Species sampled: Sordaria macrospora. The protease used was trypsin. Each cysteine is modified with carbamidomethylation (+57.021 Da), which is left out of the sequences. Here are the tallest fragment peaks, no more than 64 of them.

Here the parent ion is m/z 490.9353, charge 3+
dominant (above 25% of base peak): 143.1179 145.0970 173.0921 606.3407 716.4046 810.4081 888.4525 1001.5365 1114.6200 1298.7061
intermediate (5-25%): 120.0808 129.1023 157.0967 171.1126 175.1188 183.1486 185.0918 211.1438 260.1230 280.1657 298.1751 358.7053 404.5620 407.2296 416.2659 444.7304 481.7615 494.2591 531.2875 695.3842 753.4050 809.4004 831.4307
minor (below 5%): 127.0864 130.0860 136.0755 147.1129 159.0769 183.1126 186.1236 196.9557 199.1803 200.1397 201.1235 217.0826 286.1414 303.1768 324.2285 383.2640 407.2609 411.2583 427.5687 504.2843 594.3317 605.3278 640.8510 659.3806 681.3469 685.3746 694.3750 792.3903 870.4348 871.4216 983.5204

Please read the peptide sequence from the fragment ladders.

The precursor sits at m/z 490.9353 with charge 3+, so the neutral mass is 1469.784 Da.

Start at 19.018 (water plus a proton) and follow the y series from the C-terminus:
y1 175.1188: +156.1010 = R
y2 303.1768: +128.0580 = Q
y3 416.2659: +113.0891 = L/I
y4 531.2875: +115.0216 = D
y5 659.3806: +128.0931 = K
y6 716.4046: +57.0240 = G
y7 831.4307: +115.0261 = a gap consistent with D
y8 888.4525: +57.0218 = G
y9 1001.5365: +113.0840 = L/I
y10 1114.6200: +113.0835 = L/I
y12 1298.7061: +184.0861 = maybe P + S; order not shown
Taking the last y ion from MH+ leaves 172.09 = maybe A + T; order not shown

Start at 1.007 (a proton) and follow the b series from the N-terminus:
b2 173.0921: +172.0848 = maybe A + T; order not shown
b3 260.1230: +87.0309 = S

The complement of y 1114.6200 lies 97.06 from b 260.1230: P

Sequence with mass gaps: <172.0848>SPLLG<115.0261>GKDLQR. L = Leu or Ile.

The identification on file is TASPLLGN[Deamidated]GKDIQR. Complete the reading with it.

- TA: calculated 172.085, observed 172.0848
- N[Deamidated]: calculated 115.027, observed 115.0261
Its calculated mass is 1469.784 Da, and the precursor gives 1469.784.

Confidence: 0.99
Peaks accounted for:
y9: 1001.5365
y8: 888.4525
a2: 145.0970
y12: 1298.7061
y10: 1114.6200
b2: 173.0921
LG-CO internal: 143.1179
y11++: 606.3407
y6: 716.4046
PL-CO internal: 183.1486
SPL internal: 298.1751
y4: 531.2875
PL internal: 211.1438
y8++: 444.7304
y11+++: 404.5620
LG internal: 171.1126
y6++: 358.7053
y3: 416.2659
y7: 831.4307
SP internal: 185.0918
SPL-H2O internal: 280.1657
SP-CO internal: 157.0967
y1: 175.1188
b3: 260.1230
y2: 303.1768
PLL internal: 324.2285
SPLL internal: 411.2583
LGN[Deamidated] internal: 286.1414
y9-H2O: 983.5204
GK internal: 186.1236
AS internal: 159.0769
y13++: 685.3746
y5: 659.3806
y8-H2O: 870.4348
y12-H2O++: 640.8510
y8-NH3: 871.4216